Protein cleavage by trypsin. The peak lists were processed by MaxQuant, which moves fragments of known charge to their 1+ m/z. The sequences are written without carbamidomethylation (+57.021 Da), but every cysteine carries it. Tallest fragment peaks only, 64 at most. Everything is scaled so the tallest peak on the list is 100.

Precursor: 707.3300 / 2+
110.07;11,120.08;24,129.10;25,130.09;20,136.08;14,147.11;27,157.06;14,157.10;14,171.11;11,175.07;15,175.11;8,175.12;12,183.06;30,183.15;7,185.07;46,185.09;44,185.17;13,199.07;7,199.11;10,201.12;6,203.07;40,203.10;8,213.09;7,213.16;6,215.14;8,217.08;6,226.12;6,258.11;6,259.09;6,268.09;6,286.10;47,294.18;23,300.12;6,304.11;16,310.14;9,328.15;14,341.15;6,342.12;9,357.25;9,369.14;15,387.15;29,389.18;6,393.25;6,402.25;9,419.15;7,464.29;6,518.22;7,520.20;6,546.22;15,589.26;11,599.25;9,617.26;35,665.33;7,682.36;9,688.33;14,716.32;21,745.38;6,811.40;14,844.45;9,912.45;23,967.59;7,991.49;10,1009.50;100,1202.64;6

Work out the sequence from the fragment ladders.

The precursor ion (m/z 707.3300, charge 2+) has a neutral mass of 1412.645 Da.

From the C-terminus, the y series, with water plus one proton (19.018) as its origin:
y1 147.11: +128.09 = K
y2 294.18: +147.07 = F
y3 393.25: +99.07 = V
y4 464.29: +71.04 = A
y? 682.36: +218.07 = a gap consistent with A + M(+15.99), or M + S
y? 811.40: +129.04 = E
y? 912.45: +101.05 = T
y? 1009.50: +97.05 = P
Remainder from the last y ion to MH+: 404.15 = a stretch that the mass alone does not identify

In the b series, reading runs from the N-terminus and begins at a proton (1.007):
b2 203.07: +202.06 = a gap consistent with A + M, or D + S
b3 304.11: +101.04 = T

b 304.11 plus y 1009.50 differs from the neutral mass plus two protons by 101.05 = T

That gives {202.06}TTPTE{218.07}AVFK; these steps do not settle the rest.

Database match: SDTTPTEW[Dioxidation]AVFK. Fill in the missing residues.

- SD: calculated 202.059, observed 202.06
- W[Dioxidation]: calculated 218.069, observed 218.07
Peptide mass: 1412.646 Da (calculated).

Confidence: 0.90
Assigned peaks:
y1: 147.11
y2: 294.18
y3: 393.25
y4: 464.29
y5: 682.36
y6: 811.40
y7: 912.45
y8: 1009.50
b2: 203.07
b3: 304.11
y1-H2O: 129.10
y1-NH3: 130.09
y5-NH3: 665.33
y8-H2O: 991.49
b3-H2O: 286.10
b4-H2O: 387.15
a2: 175.07
AV internal: 171.11
TT-CO internal: 175.11
TT-H2O internal: 185.09
DT-H2O internal: 199.07
TP internal: 199.11
TT internal: 203.10
DT internal: 217.08
PTE-H2O internal: 310.14
PTE internal: 328.15
W[Dioxidation]AV internal: 389.18
EW[Dioxidation]AV internal: 518.22
TEW[Dioxidation]A internal: 520.20
PTEW[Dioxidation] internal: 546.22
PTEW[Dioxidation]A internal: 617.26
PTEW[Dioxidation]AV internal: 716.32
immonium F: 120.08